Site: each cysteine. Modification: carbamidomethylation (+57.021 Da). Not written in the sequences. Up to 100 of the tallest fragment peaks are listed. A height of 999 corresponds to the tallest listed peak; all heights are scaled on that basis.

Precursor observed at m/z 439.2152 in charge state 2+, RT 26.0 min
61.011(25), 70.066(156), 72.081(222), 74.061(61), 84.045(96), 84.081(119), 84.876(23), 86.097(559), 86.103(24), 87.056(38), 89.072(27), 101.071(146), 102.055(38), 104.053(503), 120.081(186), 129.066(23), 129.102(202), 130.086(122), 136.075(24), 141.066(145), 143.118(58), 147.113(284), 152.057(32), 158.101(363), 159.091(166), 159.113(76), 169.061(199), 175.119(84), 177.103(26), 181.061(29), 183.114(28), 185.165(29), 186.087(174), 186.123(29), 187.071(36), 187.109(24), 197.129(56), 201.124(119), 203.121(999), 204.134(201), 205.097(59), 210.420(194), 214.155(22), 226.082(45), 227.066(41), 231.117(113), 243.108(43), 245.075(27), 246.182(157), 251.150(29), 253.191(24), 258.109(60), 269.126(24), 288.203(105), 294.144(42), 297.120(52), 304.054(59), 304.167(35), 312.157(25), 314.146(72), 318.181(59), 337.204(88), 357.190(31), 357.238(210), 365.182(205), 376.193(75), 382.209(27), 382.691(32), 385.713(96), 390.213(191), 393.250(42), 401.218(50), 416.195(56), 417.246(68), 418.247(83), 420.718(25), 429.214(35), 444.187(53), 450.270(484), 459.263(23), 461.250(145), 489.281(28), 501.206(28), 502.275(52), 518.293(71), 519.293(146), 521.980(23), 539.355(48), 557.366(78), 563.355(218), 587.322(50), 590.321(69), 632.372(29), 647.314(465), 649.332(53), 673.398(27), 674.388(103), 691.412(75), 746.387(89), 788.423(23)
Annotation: 72.081 = imm V | 84.045 = imm E-H2O | 84.081 = imm K-NH3 | 102.055 = imm E | 104.053 = imm M | 129.102 = y(1)-H2O | 130.086 = y(1)-NH3 | 147.113 = y(1) | 159.091 = imm W | 186.123 = y(2)-H2O | 187.109 = y(2)-NH3 | 203.121 = a(2) | 204.134 = y(2) | 231.117 = b(2) | 258.109 = internal-GEA | 365.182 = y(7)-NH3++ | 390.213 = y(3) | 444.187 = internal-GEAW | 461.250 = y(4) | 647.314 = y(6) | 746.387 = y(7)
Proposed peptide: MVGEAWGK (0.99)
PTMs: none
Theoretical neutral mass: 876.4164 Da
Precursor error: -0.6 ppm
Explained intensity: 40%
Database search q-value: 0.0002

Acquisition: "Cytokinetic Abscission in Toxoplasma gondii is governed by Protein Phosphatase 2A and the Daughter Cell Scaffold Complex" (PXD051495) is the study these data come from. Sample species: Toxoplasma gondii. Enzyme used for proteolysis: trypsin. The instrument was Q Exactive HF.